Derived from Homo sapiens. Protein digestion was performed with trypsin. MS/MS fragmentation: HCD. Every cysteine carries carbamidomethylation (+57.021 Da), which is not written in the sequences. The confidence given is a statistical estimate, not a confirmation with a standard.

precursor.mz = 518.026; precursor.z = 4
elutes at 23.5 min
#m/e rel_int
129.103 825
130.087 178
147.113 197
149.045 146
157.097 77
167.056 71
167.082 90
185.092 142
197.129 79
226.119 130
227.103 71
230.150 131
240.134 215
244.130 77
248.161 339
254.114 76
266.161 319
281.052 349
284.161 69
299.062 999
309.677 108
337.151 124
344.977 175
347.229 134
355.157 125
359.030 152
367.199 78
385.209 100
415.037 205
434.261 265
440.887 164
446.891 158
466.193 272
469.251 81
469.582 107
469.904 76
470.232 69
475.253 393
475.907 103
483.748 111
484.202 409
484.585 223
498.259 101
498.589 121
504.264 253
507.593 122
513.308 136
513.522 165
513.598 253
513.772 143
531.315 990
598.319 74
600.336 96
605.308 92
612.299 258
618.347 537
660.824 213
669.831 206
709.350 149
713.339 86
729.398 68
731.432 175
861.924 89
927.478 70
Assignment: (-17.03)-QDKEKPEKDKEISPSVTK [99%]
Mods: cyclisation to pyroglutamate on the N-terminus; Formula: C89H149N23O33; Theoretical neutral mass: 2068.0688 Da; Explained intensity: 64%; Backbone bonds with an ion: 12 of 17; From protein: RING1 and YY1-binding protein (RYBP, Q8N488); Protein positions: 87-104; Protein's organism: Homo sapiens; Precursor neutral mass: 2068.075 Da
Assigned peaks: 129.103 y1-H2O; 130.087 y1-NH3; 147.113 y1; 157.097 SP-CO internal; 167.082 SP-H2O internal; 185.092 SP internal; 227.103 PE internal; 230.150 y2-H2O; 244.130 DK internal; 248.161 y2; 266.161 y5(2+); 284.161 PSV internal; 309.677 y6(2+); 337.151 b3-H2O; 347.229 y3; 385.209 ISPS internal; 434.261 y4; 446.891 b11(3+); 466.193 b4-H2O; 483.748 b8(2+); 484.202 b4; 484.585 b12(3+); 513.308 y5-H2O; 513.522 precursor-H2O(4+); 513.598 b13(3+); 513.772 precursor-NH3(4+); 531.315 y5; 598.319 PEKDK internal; 600.336 y6-H2O; 605.308 b10(2+); 612.299 b5; 618.347 y6; 660.824 b11-H2O(2+); 669.831 b11(2+); 709.350 b6; 729.398 y13(2+); 731.432 y7; 861.924 b15(2+)